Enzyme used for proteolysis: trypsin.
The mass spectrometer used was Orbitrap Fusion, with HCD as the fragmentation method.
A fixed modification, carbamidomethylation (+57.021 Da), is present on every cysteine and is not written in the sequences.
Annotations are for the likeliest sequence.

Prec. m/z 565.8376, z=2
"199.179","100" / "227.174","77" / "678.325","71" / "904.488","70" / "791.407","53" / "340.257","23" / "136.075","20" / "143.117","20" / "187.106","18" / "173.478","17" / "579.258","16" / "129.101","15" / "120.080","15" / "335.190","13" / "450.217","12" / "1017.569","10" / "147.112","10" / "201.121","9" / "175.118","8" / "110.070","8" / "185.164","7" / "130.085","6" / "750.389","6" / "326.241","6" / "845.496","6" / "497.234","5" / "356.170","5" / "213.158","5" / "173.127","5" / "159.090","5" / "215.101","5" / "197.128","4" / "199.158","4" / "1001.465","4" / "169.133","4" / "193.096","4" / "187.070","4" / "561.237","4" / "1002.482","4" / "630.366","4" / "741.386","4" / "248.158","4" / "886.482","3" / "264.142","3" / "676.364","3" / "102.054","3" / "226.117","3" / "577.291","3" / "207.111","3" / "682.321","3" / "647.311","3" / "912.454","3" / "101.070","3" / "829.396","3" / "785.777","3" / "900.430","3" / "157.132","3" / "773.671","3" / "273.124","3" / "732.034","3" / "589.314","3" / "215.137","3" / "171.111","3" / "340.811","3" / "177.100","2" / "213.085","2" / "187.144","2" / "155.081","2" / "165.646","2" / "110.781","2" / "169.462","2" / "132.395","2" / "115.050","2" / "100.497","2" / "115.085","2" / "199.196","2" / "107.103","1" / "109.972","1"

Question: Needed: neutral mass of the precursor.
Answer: It comes to 1129.661 Da, via (m/z − 1.00728) × 2.

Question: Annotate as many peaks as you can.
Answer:
147.112	y1
248.158	y2
335.190	y3
450.217	y4
579.258	y5
678.325	y6
791.407	y7
904.488	y8
1017.569	y9
227.174	b2
340.257	b3
129.101	y1-H2O
130.085	y1-NH3
886.482	y8-H2O
199.179	a2
185.164	int IV-CO
213.158	int IV
326.241	int LIV
102.054	imm. E

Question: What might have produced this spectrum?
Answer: LLLIVEDSTK
Estimated confidence: very high
Other contenders: none found

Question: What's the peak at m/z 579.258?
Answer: What appears at m/z 579.258 is y5, namely the last 5 residues (EDSTK), charge 1+.

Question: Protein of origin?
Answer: Serpin domain-containing protein (H4Q32_014542, A0ABQ8LPJ8), residues 424 to 433.